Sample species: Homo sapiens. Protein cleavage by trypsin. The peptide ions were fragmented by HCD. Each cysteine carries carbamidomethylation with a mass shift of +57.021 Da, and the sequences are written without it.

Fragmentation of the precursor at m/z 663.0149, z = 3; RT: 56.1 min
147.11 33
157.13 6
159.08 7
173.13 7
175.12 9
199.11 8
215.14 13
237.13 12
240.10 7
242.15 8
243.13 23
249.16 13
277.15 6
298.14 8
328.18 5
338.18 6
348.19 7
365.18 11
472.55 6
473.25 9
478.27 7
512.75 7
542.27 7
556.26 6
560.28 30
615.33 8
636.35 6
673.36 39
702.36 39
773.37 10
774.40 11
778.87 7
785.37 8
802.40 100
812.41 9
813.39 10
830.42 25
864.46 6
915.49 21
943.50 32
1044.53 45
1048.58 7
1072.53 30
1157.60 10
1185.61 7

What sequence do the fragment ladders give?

In neutral form, the 3+ precursor at m/z 663.0149 has a mass of 1986.023 Da.

The y-ion series, read from the C-terminus, with a start of 19.018 (water plus a proton):
y1 147.11: +128.09 = K
y3 365.18: +218.07 = a gap that fits A + M(+15.99), or M + S (order open)
y4 478.27: +113.09 = L/I
y5 615.33: +137.06 = H
y6 702.36: +87.03 = S
y7 830.42: +128.06 = Q
y8 943.50: +113.08 = L/I
y9 1072.53: +129.03 = E
y10 1185.61: +113.08 = L/I
From the final y ion to the full peptide (MH+): 801.42 = an unresolved gap

For the b series, read from the N-terminus and start from a proton (1.007):
b? 473.25: +472.24 = an unresolved gap
b? 560.28: +87.03 = S
b? 673.36: +113.08 = L/I
b? 802.40: +129.04 = E
b? 915.49: +113.09 = L/I
b? 1044.53: +129.04 = E
b? 1157.60: +113.07 = L/I

Putting the steps together: <472.24>SLELELQSHL<218.07>K. This is not a full sequence. Mass does not tell L from I, so L stands for either.

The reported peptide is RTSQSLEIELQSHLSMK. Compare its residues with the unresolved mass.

472.24: RTSQ, 472.239 by calculation
218.07: SM, 218.073 by calculation
Peptide mass: 1986.020 Da (calculated).

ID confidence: confident, 99%
Peak labels:
147.11 → y1 +K
365.18 → y3 +SM
478.27 → y4 +L
615.33 → y5 +H
702.36 → y6 +S
830.42 → y7 +Q
943.50 → y8 +L
1072.53 → y9 +E
1185.61 → y10 +I
473.25 → b4
560.28 → b5 +S
673.36 → b6 +L
802.40 → b7 +E
915.49 → b8 +I
1044.53 → b9 +E
1157.60 → b10 +L
812.41 → y7-H2O
813.39 → y7-NH3
542.27 → b5-H2O
328.18 → b6-H2O++
785.37 → b7-NH3
215.14 → LE-CO internal
242.15 → LQ internal
243.13 → LE internal
338.18 → SHL internal